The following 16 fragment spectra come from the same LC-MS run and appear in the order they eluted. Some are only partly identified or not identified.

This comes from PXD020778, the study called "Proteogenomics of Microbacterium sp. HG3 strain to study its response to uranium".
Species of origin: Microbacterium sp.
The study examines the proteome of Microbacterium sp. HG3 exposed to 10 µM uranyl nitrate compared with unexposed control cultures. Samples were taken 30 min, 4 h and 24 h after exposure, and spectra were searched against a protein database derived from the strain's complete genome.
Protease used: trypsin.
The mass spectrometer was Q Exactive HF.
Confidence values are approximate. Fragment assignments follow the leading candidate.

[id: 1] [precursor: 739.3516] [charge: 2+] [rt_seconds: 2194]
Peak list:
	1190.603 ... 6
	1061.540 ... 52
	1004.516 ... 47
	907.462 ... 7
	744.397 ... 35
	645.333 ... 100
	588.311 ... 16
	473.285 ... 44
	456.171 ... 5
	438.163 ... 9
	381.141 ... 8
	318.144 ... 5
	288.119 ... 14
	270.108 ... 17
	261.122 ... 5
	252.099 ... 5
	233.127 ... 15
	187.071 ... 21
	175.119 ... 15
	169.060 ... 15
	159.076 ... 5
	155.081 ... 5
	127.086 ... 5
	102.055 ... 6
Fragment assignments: 175.119 y1 +R | 473.285 y5 | 588.311 y6 +N[Deamidated] | 645.333 y7 +G | 744.397 y8 +V | 907.462 y9 +Y | 1004.516 y10 +P | 1061.540 y11 +G | 187.071 b2 +EG | 288.119 b3 +T | 169.060 b2-18 | 270.108 b3-18 | 456.171 b5-18 | 102.055 a1 | 159.076 a2 | 127.086 int GP-28 | 155.081 int GP | 233.127 int PY-28 | 261.122 int PY | 318.144 int GPY
Ranking:
1. EGTEGPYVGN[Deamidated]GGAIR	near certain, 99%
Calculated mass: 1476.6845 Da
Intensity explained: 94%
Order not fixed by the main ion series: E1-G2, G11-I14

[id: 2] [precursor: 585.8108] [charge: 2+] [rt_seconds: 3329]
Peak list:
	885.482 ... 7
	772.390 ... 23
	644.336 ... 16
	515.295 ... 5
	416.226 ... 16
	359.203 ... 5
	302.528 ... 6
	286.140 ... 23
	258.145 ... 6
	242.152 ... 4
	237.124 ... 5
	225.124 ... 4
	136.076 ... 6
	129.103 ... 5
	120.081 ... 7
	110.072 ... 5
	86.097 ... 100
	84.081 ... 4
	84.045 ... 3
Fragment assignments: 359.203 y3 +SPR | 416.226 y4 +G | 515.295 y5 +V | 644.336 y6 +Q[Deamidated] | 772.390 y7 +Q | 885.482 y8 +L | 286.140 b3 +DGL | 258.145 a3 | 84.045 imm(Q-17) | 86.097 imm(L/I)
Ranking:
1. DGLLQQ[Deamidated]VGSPR	very likely, 95%
Calculated mass: 1169.6041 Da
Intensity explained: 81%
Order not fixed by the main ion series: D1-L3, S9-R11

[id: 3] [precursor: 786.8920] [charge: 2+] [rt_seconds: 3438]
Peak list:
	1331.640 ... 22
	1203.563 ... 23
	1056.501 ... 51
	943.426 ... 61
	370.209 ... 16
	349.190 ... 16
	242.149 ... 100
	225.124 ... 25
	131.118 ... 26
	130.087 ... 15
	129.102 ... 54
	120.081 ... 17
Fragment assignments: 349.190 y3 +MAK | 943.426 y8 | 1056.501 y9 +L | 1203.563 y10 +F | 1331.640 y11 +Q | 242.149 b2 +IQ | 370.209 b3 +Q | 129.102 y1-18 | 130.087 y1-17 | 225.124 b2-17 | 120.081 imm(F)
Ranking:
1. IQQFLSQN[Deamidated]TYMAK	toss-up, 45%
2. IQQFLSQ[Deamidated]NTYMAK	toss-up, 40%

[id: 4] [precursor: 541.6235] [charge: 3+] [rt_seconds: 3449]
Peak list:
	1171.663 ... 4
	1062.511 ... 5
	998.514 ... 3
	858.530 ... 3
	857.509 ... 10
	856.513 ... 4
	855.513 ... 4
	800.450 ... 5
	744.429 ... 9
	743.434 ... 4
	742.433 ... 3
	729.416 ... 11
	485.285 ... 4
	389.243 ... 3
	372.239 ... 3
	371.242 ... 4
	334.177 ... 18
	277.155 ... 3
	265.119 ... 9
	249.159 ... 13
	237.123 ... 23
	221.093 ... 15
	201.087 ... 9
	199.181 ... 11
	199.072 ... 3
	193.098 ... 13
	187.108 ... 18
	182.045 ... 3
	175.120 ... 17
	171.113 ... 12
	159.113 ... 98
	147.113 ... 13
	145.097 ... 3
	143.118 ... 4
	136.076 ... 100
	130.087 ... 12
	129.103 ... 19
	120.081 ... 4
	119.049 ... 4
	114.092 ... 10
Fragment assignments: 147.113 y1 +K | 389.243 y3 +LE | 729.416 y6 +PKD | 800.450 y7 +A | 1062.511 y9 +DM[Oxidation] | 171.113 b2 +LG | 334.177 b3 +Y | 129.103 y1-18 | 130.087 y1-17 | 998.514 y9-64 | 143.118 a2 | 136.076 imm(Y)
Ranking:
1. LGYLLDM[Oxidation]APKDLEK at M+1	near certain, 99%
Calculated mass: 1620.8433 Da
Intensity explained: 40%
Order not fixed by the main ion series: L1-G2, D6-M7, P9-D11, L12-E13

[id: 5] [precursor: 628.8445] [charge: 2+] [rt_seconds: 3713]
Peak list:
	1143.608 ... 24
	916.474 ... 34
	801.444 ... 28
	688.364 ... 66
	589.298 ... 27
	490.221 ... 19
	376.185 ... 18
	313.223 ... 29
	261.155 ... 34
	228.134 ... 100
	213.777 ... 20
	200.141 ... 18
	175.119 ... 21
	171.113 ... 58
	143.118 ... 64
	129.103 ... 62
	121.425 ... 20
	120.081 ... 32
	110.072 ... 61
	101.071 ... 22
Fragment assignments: 261.155 y3 +GGK | 376.185 y4 +N[Deamidated] | 490.221 y5 +N | 589.298 y6 +V | 688.364 y7 +V | 801.444 y8 +I | 916.474 y9 +D | 1143.608 y12 +GGL | 171.113 b2 +LG | 228.134 b3 +G | 129.103 y1-18 | 143.118 a2 | 200.141 a3
Ranking:
1. LGGLDIVVNN[Deamidated]GGK	near certain, 98%
Calculated mass: 1255.6772 Da
Intensity explained: 73%
Order not fixed by the main ion series: G11-K13

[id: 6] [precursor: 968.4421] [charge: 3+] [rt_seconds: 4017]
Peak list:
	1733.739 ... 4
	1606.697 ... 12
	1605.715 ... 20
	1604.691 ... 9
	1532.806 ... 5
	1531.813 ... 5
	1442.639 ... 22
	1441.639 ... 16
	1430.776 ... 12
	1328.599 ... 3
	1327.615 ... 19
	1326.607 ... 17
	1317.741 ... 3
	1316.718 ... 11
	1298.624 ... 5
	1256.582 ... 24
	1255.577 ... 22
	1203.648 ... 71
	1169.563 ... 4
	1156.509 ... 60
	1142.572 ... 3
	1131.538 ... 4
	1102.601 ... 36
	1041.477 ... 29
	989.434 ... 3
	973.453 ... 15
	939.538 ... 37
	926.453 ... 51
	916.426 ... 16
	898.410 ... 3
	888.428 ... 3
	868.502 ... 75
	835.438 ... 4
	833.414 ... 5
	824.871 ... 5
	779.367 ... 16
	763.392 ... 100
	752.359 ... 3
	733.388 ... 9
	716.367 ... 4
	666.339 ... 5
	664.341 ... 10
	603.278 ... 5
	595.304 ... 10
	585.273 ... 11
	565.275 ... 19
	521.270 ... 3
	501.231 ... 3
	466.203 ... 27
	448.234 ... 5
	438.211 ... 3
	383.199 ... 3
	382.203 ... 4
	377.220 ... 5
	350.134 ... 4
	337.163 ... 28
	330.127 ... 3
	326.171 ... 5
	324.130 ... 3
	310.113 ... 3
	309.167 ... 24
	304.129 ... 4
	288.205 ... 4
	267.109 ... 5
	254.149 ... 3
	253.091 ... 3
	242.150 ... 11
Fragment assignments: 288.205 y2 +IR | 448.234 y3 +C[Carbamidomethyl] | 595.304 y4 +F | 666.339 y5 +A | 763.392 y6 +P | 382.203 y6(2+) | 926.453 y7 +Y | 1041.477 y8 +D | 1156.509 y9 +D | 1255.577 y10 +V | 1326.607 y11 +A | 1441.639 y12 +D | 1604.691 y13 +Y | 1733.739 y14 +E | 337.163 b4 | 466.203 b5 +E | 565.275 b6 +V | 664.341 b7 +V | 779.367 b8 +D | 916.426 b9 +H | 973.453 b10 +G | 1169.563 b12 +PV | 1298.624 b13 +E | 898.410 b9-18 | 309.167 a4 | 438.211 a5 | 888.428 a9 | 253.091 int DH | 254.149 int GPV | 267.109 int HE | 310.113 int DHG | 324.130 int GHE | 326.171 int PVE | 330.127 int VDD | 350.134 int YDA | 1256.582 y10 iso1 | 1327.615 y11 iso1 | 1442.639 y12 iso1
Ranking:
1. AAGHEVVDHGPVEYDAVDDYPAFC[Carbamidomethyl]IR at M+1	near certain, 99%
Calculated mass: 2901.3028 Da
Intensity explained: 62%
Order not fixed by the main ion series: A1-H4, P11-V12, I25-R26

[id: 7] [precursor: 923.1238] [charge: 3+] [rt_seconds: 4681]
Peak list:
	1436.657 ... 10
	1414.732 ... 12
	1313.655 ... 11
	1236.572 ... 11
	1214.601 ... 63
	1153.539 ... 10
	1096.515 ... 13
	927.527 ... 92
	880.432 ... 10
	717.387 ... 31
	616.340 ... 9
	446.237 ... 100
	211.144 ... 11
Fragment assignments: 446.237 y4 | 616.340 y6 +GI | 717.387 y7 +T | 927.527 y9 +PI | 1214.601 y12 +N[Deamidated]GD | 1313.655 y13 +V | 1414.732 y14 +T | 880.432 b8 | 1096.515 b10 +TD | 1153.539 b11 +G | 1236.572 b12-18 | 1436.657 b14-18 | 211.144 int PI
Ranking:
1. MLNGLHDVTDGTVTVN[Deamidated]GDPITGIPSSR	very likely, 85%
Calculated mass: 2766.3494 Da
Intensity explained: 100%
Order not fixed by the main ion series: M1-V8, T9-D10, T12-V13, N16-D18, P19-I20, G22-I23, P24-R27

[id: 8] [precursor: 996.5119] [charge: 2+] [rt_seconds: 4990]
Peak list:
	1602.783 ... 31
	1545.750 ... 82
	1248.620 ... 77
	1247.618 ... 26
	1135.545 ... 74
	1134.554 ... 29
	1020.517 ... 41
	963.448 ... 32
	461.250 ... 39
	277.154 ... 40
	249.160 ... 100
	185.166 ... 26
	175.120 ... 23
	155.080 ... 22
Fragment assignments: 175.120 y1 +R | 461.250 y5 | 1134.554 y12 | 1247.618 y13 +L | 277.154 b2 +YI | 249.160 a2 | 1248.620 y13 iso1
Ranking:
1. YILGPAELDGTAITDASAGR at M+1	very likely, 90%
Calculated mass: 1990.0007 Da
Intensity explained: 52%
Source protein: Protein translocase subunit SecD (secD, A0ACD4BAY9)
Order not fixed by the main ion series: Y1-I2, L3-E7, D9-D15, A16-G19

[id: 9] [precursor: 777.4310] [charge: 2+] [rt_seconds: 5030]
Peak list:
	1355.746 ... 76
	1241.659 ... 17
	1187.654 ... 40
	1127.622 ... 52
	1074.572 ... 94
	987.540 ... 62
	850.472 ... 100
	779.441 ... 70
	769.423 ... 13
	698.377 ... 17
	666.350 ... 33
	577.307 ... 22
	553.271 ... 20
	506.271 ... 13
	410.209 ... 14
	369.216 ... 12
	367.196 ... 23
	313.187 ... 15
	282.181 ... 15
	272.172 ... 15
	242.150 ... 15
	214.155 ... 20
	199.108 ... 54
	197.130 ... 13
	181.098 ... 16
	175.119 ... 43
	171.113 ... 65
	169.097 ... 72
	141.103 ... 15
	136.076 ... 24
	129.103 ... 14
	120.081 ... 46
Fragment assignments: 175.119 y1 +R | 553.271 y4 +TYN | 666.350 y5 +L | 779.441 y6 +I | 850.472 y7 +A | 987.540 y8 +H | 1074.572 y9 +S | 1187.654 y10 +L | 1355.746 y12 +PA | 199.108 b2 +PT | 367.196 b4 +PA | 1241.659 y11-17 | 181.098 b2-18 | 171.113 a2 | 141.103 int PA-28 | 169.097 int PA | 282.181 int PAL | 369.216 int PALS | 506.271 int PALSH | 577.307 int PALSHA | 136.076 imm(Y)
Ranking:
1. PTPALSHAILTYNR	near certain, 99%
Calculated mass: 1552.8362 Da
Intensity explained: 79%
Order not fixed by the main ion series: P1-T2, P3-A4, T11-N13

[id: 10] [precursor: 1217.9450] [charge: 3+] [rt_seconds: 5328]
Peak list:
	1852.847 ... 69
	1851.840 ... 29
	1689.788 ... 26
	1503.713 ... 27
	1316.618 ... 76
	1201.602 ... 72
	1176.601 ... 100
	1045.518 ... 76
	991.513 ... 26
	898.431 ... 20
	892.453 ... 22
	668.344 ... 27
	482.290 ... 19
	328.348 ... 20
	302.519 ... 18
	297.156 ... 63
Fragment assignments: 482.290 y4 | 668.344 y6 +AD | 898.431 y8 +TE | 1045.518 y9 +F | 1201.602 y11 +GV | 1316.618 y12 +D | 1851.840 y17 | 892.453 b9 | 991.513 b10 +V | 1176.601 b12 +GQ | 297.156 int QPA | 1852.847 y17 iso1
Ranking:
1. LSGHGTPLEVGQPAQLTLYDASVDGVFTEADLHGR at M+1	toss-up, 60%
2. LSGHGTPLEVGQPAQITLYDASVDGVFTEADLHGR at M+1	long shot, 25%

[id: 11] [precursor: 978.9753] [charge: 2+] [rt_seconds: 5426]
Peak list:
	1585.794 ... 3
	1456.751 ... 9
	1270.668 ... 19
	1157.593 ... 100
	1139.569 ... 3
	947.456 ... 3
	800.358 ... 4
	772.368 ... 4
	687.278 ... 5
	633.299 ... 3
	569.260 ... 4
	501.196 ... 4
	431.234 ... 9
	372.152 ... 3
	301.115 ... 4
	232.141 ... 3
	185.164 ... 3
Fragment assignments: 232.141 y2 +GR | 431.234 y4 +AQ | 633.299 y6 +SD | 947.456 y9 +SNL | 1157.593 y11 +PL | 1270.668 y12 +L | 1456.751 y13 +W | 1585.794 y14 +E | 372.152 b4 | 501.196 b5 +E | 687.278 b6 +W | 800.358 b7 +L | 1139.569 y11-18 | 772.368 a7 | 301.115 int N[Deamidated]GQ
Ranking:
1. AN[Deamidated]GQEWLPLSNLSDAQGR	likely, 80%
2. ANGQ[Deamidated]EWLPLSNLSDAQGR	long shot, 10%

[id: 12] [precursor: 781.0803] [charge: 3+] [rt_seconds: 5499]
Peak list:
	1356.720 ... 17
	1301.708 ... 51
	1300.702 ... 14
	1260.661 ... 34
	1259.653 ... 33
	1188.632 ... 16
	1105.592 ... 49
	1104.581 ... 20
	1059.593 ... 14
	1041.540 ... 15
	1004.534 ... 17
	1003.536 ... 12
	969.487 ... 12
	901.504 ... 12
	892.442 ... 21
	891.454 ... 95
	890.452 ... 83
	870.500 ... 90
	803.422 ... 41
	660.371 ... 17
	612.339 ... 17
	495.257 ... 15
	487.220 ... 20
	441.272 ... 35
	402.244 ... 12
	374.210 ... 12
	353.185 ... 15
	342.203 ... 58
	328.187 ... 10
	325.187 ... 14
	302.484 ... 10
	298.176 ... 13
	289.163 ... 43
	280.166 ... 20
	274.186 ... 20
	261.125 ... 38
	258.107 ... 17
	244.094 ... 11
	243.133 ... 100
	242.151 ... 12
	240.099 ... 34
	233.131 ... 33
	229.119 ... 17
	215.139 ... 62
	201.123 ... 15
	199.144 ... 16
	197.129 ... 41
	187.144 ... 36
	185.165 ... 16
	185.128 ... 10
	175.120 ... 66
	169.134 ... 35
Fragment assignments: 175.120 y1 +R | 289.163 y2 +N | 402.244 y3 +L | 803.422 y6 +C[Carbamidomethyl]QL | 890.452 y7 +S | 1003.536 y8 +I | 1104.581 y9 +T | 1300.702 y11 +PV | 243.133 b2 +LE | 342.203 b3 +V | 441.272 b4 +V | 969.487 b9 | 892.442 y16-17(2+) | 215.139 a2 | 258.107 int ADA | 280.166 int PVT-18 | 298.176 int PVT | 328.187 int EVV | 891.454 y7 iso1 | 1004.534 y8 iso1 | 1105.592 y9 iso1 | 1301.708 y11 iso1
Ranking:
1. LEVVVENADAPVTISC[Carbamidomethyl]QLLNR at M+1	near certain, 98%
Calculated mass: 2339.2155 Da
Intensity explained: 55%
Order not fixed by the main ion series: L1-E2, V5-D9, P11-V12, C16-L18

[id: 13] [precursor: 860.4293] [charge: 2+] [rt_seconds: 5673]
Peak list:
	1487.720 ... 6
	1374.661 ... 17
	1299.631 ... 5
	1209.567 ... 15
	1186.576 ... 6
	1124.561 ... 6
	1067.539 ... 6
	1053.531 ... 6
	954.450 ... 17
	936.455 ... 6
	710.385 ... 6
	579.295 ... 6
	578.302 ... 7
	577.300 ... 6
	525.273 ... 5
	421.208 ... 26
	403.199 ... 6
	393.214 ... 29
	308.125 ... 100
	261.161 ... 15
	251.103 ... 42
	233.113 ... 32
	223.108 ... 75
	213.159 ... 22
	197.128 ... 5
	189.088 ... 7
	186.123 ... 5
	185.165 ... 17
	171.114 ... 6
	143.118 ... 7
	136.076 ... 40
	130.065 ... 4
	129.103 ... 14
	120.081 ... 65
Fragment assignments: 233.113 y2 +VD | 1186.576 y10 | 1299.631 y11 +I | 251.103 b2 +SY | 308.125 b3 +G | 421.208 b4 +L | 1374.661 b12 | 1487.720 b13 +L | 1053.531 y9-18 | 403.199 b4-18 | 1209.567 b11-18 | 223.108 a2 | 393.214 a4 | 143.118 int GL-28 | 171.114 int GL | 185.165 int LV-28 | 186.123 int GK | 213.159 int LV | 261.161 int FL | 525.273 int YTFL | 120.081 imm(F) | 136.076 imm(Y)
Ranking:
1. SYGLIDEGKYTFLVD	very likely, 90%
Calculated mass: 1718.8403 Da
Intensity explained: 86%
Source protein: 50S ribosomal protein L23 (rplW, A0ACD4B480)
Order not fixed by the main ion series: S1-Y2, D6-F12, V14-D15

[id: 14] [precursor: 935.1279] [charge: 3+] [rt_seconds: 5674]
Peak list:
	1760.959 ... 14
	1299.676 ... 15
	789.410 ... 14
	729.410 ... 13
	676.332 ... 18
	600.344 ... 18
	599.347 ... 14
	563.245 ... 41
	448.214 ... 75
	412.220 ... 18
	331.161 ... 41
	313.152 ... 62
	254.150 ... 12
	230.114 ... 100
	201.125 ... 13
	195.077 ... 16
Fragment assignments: 448.214 y4 | 563.245 y5 +N[Deamidated] | 676.332 y6 +I | 789.410 y7 +I | 230.114 b2 +TQ | 331.161 b3 +T | 313.152 b3-18 | 412.220 b4-18 | 201.125 int TV
Ranking:
1. TQTVFMGDFPLQTDKGTFIIN[Deamidated]GSER	very likely, 90%
Calculated mass: 2802.3534 Da
Intensity explained: 79%
Order not fixed by the main ion series: T1-Q2, V4-F18, G22-R25

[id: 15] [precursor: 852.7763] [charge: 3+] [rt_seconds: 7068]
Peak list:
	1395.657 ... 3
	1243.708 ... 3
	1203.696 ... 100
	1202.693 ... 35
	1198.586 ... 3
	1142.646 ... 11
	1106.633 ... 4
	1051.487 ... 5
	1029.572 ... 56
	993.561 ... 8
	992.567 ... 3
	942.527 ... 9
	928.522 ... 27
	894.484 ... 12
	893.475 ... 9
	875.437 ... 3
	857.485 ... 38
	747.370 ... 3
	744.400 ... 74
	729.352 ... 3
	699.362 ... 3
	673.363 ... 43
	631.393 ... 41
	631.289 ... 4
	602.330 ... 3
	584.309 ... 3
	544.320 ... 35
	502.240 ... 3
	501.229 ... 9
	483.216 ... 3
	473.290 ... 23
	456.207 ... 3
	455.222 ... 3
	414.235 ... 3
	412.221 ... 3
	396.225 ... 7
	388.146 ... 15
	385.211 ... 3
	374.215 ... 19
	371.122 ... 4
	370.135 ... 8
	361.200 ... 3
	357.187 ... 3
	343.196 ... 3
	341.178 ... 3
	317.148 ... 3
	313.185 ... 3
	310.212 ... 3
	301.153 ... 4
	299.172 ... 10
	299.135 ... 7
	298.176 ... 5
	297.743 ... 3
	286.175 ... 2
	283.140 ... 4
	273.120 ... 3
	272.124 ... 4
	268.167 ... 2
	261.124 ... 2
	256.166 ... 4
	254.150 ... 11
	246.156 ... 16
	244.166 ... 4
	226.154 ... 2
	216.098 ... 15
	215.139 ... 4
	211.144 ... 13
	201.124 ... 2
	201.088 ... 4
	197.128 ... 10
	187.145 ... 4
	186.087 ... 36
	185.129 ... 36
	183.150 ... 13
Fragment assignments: 246.156 y2 +AR | 374.215 y3 +Q | 544.320 y5 +AV | 673.363 y6 +E | 744.400 y7 +A | 857.485 y8 +L | 928.522 y9 +A | 1029.572 y10 +T | 1142.646 y11 +L | 1243.708 y12 +T | 185.129 b2 +IA | 256.166 b3 +A | 313.185 b4 +G | 414.235 b5 +T | 1198.586 b13 | 357.187 y3-17 | 396.225 b5-18 | 584.309 b7-18 | 747.370 b8-18 | 1395.657 b15-18 | 186.087 int GAG | 187.145 int TL-28 | 197.128 int TL-18 | 201.088 int AE | 215.139 int TL | 216.098 int TN | 268.167 int LTA-18 | 272.124 int AEA | 286.175 int LTA | 299.135 int TNT-18 | 299.172 int AVQ | 301.153 int AAGT | 317.148 int TNT | 385.211 int ALAE
Ranking:
1. IAAGTSTYGAGFTNTLTALAEAVQAR at M+1	near certain, 98%
Calculated mass: 2554.3027 Da
Intensity explained: 56%
Order not fixed by the main ion series: I1-A2, S6-T13, A22-V23, A25-R26

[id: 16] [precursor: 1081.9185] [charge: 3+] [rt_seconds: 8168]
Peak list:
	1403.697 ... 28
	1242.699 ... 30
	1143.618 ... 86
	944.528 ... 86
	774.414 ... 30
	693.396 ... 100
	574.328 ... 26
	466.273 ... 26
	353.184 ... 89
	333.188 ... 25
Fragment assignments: 333.188 y3 +ASR | 574.328 y6 +GLA | 693.396 y14(2+) | 1143.618 y23(2+)
Ranking:
1. AAAWVQASAVGWATAAEVDAVGIMRALGLAASR at M+3	toss-up, 60%